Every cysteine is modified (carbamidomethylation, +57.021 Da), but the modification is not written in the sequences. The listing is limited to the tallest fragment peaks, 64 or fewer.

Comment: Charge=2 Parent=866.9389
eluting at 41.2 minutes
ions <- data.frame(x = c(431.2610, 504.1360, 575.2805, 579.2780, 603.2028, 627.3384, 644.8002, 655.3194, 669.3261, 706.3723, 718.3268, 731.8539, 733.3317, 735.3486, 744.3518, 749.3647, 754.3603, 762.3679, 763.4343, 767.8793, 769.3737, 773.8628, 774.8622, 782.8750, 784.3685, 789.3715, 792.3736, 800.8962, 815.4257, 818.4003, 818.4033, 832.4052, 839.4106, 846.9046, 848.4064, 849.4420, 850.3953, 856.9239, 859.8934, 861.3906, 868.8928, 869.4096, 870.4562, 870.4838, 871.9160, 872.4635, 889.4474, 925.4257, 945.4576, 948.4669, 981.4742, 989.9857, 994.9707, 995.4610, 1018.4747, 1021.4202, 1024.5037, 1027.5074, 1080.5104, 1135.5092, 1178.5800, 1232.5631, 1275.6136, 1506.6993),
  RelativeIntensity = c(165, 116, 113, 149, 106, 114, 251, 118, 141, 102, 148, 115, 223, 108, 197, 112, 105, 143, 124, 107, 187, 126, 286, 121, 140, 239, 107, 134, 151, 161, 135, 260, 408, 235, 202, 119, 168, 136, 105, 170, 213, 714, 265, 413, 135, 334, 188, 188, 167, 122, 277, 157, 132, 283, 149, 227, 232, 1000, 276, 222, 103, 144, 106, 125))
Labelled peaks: y4 (431.2610), y8 (815.4257), y10 +PD (1027.5074), y12 +FT (1275.6136), y15 +SSG (1506.6993), b7 (706.3723)
Proposed sequence: IISSGFTPDSPAELGNK (prob. 80%)

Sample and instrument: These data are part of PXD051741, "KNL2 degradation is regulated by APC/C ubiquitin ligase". Sample species: Arabidopsis thaliana. Recorded for this sample: extract: IgG bead affinity purification, in-gel tryptic digest. Peptides were produced with trypsin as the protease. For these measurements the instrument was maXis.